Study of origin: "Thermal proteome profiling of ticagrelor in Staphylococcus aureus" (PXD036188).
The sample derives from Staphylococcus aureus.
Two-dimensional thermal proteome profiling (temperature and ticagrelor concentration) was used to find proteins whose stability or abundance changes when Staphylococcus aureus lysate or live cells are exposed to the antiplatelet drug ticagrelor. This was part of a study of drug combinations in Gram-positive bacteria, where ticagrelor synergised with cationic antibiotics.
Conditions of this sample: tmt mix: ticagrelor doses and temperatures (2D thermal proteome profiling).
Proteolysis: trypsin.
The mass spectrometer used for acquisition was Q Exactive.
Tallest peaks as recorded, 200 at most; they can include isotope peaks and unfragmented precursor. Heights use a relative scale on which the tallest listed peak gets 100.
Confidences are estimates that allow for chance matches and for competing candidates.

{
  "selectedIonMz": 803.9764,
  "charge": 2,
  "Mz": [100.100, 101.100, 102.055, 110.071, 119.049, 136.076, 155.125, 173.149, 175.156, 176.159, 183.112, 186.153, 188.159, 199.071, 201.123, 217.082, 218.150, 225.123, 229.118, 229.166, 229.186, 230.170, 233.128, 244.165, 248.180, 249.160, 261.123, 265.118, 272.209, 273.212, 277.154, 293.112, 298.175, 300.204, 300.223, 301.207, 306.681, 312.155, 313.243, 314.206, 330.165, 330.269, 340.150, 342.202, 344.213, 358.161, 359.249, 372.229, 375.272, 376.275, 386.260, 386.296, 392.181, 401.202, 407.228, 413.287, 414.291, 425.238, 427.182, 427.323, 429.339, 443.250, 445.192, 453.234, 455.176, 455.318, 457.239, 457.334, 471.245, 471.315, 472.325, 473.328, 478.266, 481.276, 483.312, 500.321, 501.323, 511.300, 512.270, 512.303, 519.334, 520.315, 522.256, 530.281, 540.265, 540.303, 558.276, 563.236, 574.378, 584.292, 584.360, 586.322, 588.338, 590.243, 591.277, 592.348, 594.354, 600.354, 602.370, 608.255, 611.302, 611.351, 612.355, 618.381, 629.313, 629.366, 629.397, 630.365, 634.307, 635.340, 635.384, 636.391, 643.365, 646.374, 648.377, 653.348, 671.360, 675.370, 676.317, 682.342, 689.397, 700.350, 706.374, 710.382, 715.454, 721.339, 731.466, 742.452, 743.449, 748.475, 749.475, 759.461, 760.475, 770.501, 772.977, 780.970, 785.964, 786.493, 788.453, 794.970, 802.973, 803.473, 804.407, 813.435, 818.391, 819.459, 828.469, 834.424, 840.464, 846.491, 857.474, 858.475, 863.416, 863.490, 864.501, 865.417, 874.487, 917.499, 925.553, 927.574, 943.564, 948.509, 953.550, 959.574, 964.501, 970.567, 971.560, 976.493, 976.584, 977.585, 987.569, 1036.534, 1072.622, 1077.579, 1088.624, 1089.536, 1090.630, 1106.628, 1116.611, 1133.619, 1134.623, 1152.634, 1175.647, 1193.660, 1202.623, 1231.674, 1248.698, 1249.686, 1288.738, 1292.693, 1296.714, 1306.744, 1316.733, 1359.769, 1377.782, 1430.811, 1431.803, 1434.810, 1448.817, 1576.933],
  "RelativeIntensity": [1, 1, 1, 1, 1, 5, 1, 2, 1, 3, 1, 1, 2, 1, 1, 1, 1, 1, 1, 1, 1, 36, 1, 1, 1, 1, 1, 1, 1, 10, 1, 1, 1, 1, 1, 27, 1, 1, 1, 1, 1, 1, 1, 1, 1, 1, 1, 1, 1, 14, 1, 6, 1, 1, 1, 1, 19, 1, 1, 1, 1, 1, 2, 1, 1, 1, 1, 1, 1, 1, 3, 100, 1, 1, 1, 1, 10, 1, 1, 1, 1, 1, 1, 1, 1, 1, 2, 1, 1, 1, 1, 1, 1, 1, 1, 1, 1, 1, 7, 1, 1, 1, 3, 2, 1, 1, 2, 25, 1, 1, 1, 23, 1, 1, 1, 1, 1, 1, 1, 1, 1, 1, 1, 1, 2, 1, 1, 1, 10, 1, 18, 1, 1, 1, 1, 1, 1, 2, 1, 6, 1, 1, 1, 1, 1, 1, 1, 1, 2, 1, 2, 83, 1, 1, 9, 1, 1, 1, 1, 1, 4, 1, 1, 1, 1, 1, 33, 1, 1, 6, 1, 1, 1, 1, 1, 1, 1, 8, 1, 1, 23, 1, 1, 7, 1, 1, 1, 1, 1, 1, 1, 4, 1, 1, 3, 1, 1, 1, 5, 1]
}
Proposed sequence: [TMT6plex]-ALSELDIYPK[TMT6plex] [firm, 99%]
Mods: a TMT 6/10/11-plex tag on the N-terminus and a TMT 6/10/11-plex tag on K10
Formula: C69[13C]8H125N13[15N]2O21
Error: -0.1 ppm
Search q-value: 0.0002
Fragment matches: 376.275 = y_1+ | 473.328 = y_2+ | 636.391 = y_3+ | 749.475 = y_4+ | 864.501 = y_5+ | 977.585 = y_6+ | 1106.628 = y_7+ | 1193.660 = y_8+ | 1306.744 = y_9+ | 301.207 = b_1+ | 414.291 = b_2+ | 501.323 = b_3+ | 630.365 = b_4+ | 743.449 = b_5+ | 858.475 = b_6+ | 971.560 = b_7+ | 1134.623 = b_8+ | 1231.674 = b_9+ | 359.249 = y_1-NH3+ | 455.318 = y_2-H2O+ | 618.381 = y_3-H2O+ | 731.466 = y_4-H2O+ | 846.491 = y_5-H2O+ | 959.574 = y_6-H2O+ | 1088.624 = y_7-H2O+ | 1175.647 = y_8-H2O+ | 1288.738 = y_9-H2O+ | 483.312 = b_3-H2O+ | 612.355 = b_4-H2O+ | 840.464 = b_6-H2O+ | 953.550 = b_7-H2O+ | 1116.611 = b_8-H2O+ | 273.212 = a_1+ | 386.296 = a_2+ | 602.370 = a_4+ | 715.454 = a_5+ | 943.564 = a_7+ | 794.970 = precursor-H2O++ | 183.112 = LS-H2O internal | 199.071 = SE-H2O internal | 201.123 = LS internal | 217.082 = SE internal | 229.118 = LD internal | 233.128 = YP-CO internal | 249.160 = IY-CO internal | 261.123 = YP internal | 277.154 = IY internal | 312.155 = LSE-H2O internal | 330.165 = LSE internal | 340.150 = ELD-H2O internal | 342.202 = LDI internal | 358.161 = ELD internal | 392.181 = DIY internal | 443.250 = LSEL internal | 445.192 = SELD internal | 471.245 = ELDI internal | 102.055 = E immonium | 136.076 = Y immonium | 230.170 = whole tag